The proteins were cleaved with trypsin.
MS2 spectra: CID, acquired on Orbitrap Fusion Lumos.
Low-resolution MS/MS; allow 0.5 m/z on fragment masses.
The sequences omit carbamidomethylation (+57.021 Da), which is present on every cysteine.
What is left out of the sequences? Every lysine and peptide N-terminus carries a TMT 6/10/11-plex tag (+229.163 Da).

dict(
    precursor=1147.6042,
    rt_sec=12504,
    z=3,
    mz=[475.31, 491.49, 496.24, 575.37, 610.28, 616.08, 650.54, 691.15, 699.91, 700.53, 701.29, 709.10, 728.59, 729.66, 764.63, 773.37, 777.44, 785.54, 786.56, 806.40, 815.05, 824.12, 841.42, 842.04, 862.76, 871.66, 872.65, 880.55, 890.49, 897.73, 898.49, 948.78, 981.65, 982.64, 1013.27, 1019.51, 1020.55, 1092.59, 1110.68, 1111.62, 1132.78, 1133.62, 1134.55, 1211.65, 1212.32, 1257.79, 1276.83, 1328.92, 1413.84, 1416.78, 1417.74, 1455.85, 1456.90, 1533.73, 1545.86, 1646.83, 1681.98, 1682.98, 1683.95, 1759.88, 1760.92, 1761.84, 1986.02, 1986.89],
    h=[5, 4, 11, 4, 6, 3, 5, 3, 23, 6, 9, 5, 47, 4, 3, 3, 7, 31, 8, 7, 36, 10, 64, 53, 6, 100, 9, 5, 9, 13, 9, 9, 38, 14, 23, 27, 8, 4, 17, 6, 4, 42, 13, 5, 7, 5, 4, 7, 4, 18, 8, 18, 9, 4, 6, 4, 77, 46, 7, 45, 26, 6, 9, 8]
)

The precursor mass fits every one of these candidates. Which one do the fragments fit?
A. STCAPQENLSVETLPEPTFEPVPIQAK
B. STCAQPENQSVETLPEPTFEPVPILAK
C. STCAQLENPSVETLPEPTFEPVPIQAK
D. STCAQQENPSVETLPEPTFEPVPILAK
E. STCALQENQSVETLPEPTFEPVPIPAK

C, which is STCAQLENPSVETLPEPTFEPVPIQAK.

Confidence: high
Assigned peaks:
  491.49 y7++
  575.37 y3
  728.59 y11++
  773.37 b12++
  777.44 b5
  785.54 y5
  786.56 y5 iso1
  815.05 b13-H2O++
  824.12 b13++
  841.42 y13++
  871.66 b14-H2O++
  880.55 b14++
  890.49 b6
  948.78 y15++
  981.65 y7
  982.64 y7 iso1
  1013.27 y16++
  1019.51 b7
  1020.55 b7 iso1
  1110.68 y8
  1111.62 y8 iso1
  1133.62 b8
  1134.55 b8 iso1
  1211.65 y20++
  1257.79 y9
  1328.92 b22++
  1416.78 b11
  1417.74 b11 iso1
  1455.85 y11
  1456.90 y11 iso1
  1545.86 b12
  1646.83 b13
  1681.98 y13
  1682.98 y13 iso1
  1759.88 b14
  1760.92 b14 iso1
  1986.02 b16
  1986.89 b16 iso1